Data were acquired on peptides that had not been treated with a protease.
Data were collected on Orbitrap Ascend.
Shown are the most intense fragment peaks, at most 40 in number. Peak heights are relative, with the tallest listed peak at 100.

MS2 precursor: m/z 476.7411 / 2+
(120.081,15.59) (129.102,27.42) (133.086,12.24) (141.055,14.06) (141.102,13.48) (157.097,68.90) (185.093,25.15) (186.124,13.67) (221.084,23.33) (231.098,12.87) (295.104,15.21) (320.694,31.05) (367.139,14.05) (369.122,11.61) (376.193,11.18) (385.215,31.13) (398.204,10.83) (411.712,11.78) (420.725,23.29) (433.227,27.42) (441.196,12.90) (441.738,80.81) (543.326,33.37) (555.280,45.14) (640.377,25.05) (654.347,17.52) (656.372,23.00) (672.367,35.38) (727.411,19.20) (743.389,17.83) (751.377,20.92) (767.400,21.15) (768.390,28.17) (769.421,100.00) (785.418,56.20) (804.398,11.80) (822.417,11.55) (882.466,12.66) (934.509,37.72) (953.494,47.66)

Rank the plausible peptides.
SPNVSSKSF
Confidence: secure, 99%

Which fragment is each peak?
[(120.08, "immonium F"), (157.10, "a2+"), (185.09, "b2+"), (398.20, "b4+"), (433.23, "y8++"), (555.28, "y5+"), (654.35, "y6+"), (768.39, "y7+")]
Looks chimeric with: APEERPAAL (2+, m/z 477.26): y6+ 656.37, b7+ 751.38, y7+ 785.42, b8+ 822.42, y8+ 882.47